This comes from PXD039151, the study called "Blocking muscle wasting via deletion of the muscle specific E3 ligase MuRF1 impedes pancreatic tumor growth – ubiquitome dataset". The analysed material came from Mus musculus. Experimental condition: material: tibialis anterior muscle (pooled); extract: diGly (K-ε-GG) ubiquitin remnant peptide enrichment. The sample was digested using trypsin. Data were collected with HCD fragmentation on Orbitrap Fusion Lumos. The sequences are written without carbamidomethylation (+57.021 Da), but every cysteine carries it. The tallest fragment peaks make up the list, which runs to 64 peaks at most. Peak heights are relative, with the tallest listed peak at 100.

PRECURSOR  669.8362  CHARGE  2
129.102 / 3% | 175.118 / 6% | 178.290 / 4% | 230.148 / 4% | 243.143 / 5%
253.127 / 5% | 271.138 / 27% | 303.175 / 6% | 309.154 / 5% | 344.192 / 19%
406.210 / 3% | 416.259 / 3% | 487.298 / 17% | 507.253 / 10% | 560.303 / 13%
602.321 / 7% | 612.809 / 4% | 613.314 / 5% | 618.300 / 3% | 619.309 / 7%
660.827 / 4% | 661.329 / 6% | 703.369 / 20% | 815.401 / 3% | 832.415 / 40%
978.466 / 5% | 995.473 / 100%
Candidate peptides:
#1 TK[GG]YETDAIQR - 99%
Mods: a diglycine remnant of ubiquitin on K2; Elemental formula: C56H91N17O21; Monoisotopic mass: 1337.6575 Da; Bond coverage: 9 of 9; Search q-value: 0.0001; Observed mass: 1337.658 Da; Order not shown by the fragments: none
Annotated peaks: 175.118 y(1), 303.175 y(2), 416.259 y(3), 487.298 y(4), 602.321 y(5), 703.369 y(6), 832.415 y(7), 995.473 y(8), 619.309 y(9)^2+, 344.192 b(2), 507.253 b(3), 660.827 precursor-H2O^2+, 406.210 internal K[GG]Y, 661.329 precursor-H2O^2+ isotope